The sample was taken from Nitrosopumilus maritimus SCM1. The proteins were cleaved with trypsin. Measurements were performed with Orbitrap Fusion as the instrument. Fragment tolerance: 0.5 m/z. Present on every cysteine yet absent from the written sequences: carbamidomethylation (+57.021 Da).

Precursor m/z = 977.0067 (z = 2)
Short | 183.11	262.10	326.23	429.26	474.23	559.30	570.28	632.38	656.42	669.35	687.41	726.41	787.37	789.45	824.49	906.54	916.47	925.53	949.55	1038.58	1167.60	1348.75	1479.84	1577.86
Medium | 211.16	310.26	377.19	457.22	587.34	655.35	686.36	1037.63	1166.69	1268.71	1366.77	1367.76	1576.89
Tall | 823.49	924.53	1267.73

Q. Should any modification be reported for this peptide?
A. The answer is no.

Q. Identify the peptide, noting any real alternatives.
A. FNDPIVTEITPAPTFYK, 99%

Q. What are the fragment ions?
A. 1267.73 [y11] | 823.49 [y7] | 924.53 [y8] | 1366.77 [y12] | 1268.71 [y11 isotope] | 655.35 [y5] | 1037.63 [y9] | 1166.69 [y10] | 686.36 [b6] | 1367.76 [y12 isotope] | 377.19 [b3] | 310.26 [y2] | 457.22 [b4-NH3 or y3] | 1576.89 [y14] | 587.34 [b5] | 824.49 [y7 isotope] | 925.53 [y8 isotope] | 1038.58 [y9 isotope] | 1167.60 [y10 isotope] | 474.23 [b4] | 1577.86 [y14 isotope] | 262.10 [b2] | 1348.75 [y12-H2O] | 906.54 [y8-H2O] | 916.47 [b8] | 687.41 [b6 isotope] | 787.37 [b7] | 559.30 [a5] | 726.41 [y6] | 669.35 [b6-NH3] | 570.28 [b5-NH3] | 656.42 [y5 isotope]

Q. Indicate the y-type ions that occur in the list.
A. y2, y5, y6, y7, y8, y9, y10, y11, y12 and y14.